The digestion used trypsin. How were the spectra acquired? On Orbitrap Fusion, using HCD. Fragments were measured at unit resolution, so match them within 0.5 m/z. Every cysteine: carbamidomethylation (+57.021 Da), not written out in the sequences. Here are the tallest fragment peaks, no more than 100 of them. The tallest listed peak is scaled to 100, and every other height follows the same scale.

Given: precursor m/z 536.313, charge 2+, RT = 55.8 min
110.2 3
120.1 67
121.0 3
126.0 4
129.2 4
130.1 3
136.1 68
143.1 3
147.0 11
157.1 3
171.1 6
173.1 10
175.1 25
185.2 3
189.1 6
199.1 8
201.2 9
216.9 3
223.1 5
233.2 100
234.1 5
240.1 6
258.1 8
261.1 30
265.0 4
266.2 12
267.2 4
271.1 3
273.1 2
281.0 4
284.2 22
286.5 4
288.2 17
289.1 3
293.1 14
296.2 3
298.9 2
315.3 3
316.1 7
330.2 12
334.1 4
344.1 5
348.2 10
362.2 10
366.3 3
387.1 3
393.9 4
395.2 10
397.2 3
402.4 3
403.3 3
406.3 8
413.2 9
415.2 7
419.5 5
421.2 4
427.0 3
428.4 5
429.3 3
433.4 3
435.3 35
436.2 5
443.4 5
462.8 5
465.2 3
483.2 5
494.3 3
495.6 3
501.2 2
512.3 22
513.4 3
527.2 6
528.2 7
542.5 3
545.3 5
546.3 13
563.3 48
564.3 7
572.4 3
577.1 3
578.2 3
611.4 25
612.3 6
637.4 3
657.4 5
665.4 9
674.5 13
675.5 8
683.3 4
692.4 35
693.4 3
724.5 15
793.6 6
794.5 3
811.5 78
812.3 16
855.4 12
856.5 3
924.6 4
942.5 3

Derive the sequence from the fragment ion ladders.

Precursor: m/z 536.313; charge: 2+; neutral mass: 1070.611 Da.

y series, C-terminal residue first, counted from water plus a proton (19.018):
y1 147.0: +128.0 = K/Q
y2 284.2: +137.2 = H
y3 413.2: +129.0 = E
y4 512.3: +99.1 = V
y5 611.4: +99.1 = V
y6 724.5: +113.1 = L/I
y7 811.5: +87.0 = S
y8 924.6: +113.1 = L/I
From the last y ion to the intact peptide (MH+): 147.0 = F

Start at 1.007 (a proton) and follow the b series from the N-terminus:
b2 261.1: +260.1 = a gap that fits E + M, or F + L/I, or L/I + M(+15.99), or P + Y (order open)
b3 348.2: +87.1 = S

The match is the peptide FLSLVVEHK. Its calculated mass is 1070.612 Da. The masses do not tell L from I or K from Q, so that choice is not read from the ladders.

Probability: 99%
What each peak is: 233.2: a2 | 811.5: y7 | 261.1: b2 | 611.4: y5 | 284.2: y2 | 512.3: y4 | 812.3: y7 isotope | 724.5: y6 | 330.2: b3-H2O | 266.2: y2-H2O | 147.0: y1 | 348.2: b3 | 395.2: y3-H2O | 413.2: y3 | 406.3: y7++ | 612.3: y5 isotope | 924.6: y8 | 513.4: y4 isotope | 494.3: y4-H2O